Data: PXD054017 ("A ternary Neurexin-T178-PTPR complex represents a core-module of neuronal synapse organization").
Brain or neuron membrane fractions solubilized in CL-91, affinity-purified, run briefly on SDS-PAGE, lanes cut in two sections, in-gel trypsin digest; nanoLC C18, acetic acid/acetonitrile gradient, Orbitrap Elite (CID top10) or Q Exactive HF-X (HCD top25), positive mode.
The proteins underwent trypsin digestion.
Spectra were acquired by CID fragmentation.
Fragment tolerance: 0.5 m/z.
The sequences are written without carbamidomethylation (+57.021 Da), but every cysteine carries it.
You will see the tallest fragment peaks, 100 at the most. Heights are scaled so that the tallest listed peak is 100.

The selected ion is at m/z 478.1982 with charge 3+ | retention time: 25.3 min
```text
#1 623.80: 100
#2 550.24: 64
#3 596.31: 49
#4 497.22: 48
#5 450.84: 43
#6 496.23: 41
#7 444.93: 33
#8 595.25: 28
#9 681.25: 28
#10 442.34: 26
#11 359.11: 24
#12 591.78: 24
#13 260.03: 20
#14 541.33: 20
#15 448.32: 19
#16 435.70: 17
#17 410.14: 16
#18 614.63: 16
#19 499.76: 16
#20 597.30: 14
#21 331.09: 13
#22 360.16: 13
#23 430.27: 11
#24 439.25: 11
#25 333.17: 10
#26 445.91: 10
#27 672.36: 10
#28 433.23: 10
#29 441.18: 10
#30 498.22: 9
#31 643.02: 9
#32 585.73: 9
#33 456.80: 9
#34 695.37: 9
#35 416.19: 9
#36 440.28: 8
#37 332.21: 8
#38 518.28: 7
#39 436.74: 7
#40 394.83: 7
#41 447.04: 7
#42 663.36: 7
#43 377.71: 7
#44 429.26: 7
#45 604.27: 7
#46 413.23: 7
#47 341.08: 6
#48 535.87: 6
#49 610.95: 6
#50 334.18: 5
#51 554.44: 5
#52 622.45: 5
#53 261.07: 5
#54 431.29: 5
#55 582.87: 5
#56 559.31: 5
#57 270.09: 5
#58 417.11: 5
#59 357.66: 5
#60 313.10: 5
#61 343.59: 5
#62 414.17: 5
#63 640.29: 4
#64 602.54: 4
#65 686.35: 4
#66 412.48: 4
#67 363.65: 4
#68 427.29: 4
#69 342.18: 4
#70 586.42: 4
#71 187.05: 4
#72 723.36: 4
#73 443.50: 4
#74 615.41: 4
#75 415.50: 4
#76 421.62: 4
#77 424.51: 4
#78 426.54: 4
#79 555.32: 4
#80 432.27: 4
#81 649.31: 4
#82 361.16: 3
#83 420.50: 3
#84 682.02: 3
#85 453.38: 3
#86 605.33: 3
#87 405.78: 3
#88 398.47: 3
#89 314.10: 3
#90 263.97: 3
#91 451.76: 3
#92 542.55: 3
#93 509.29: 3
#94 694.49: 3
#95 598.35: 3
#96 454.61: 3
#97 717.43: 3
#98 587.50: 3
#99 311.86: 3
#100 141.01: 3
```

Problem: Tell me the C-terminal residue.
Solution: Residue: arginine (R).

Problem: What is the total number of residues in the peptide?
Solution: Number of residues: 11.

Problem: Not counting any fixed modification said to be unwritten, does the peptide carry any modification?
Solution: Yes, record oxidation on M3 and oxidation on M9.

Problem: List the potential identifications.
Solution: ADM[Oxidation]TDEEFM[Oxidation]RR
Match probability: 0.99

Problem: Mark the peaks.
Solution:
- b2, 187.05
- y2 or b6-H2O²⁺, 331.09
- y6²⁺, 442.34
- y7²⁺, 499.76
- y8²⁺ or b5, 550.24
- y9²⁺, 623.80
- y10²⁺, 681.25

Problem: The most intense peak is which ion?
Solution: m/z 623.80 corresponds to y9²⁺, i.e. the last 9 residues (MTDEEFMRR), charge 2+.

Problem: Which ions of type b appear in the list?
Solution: b2.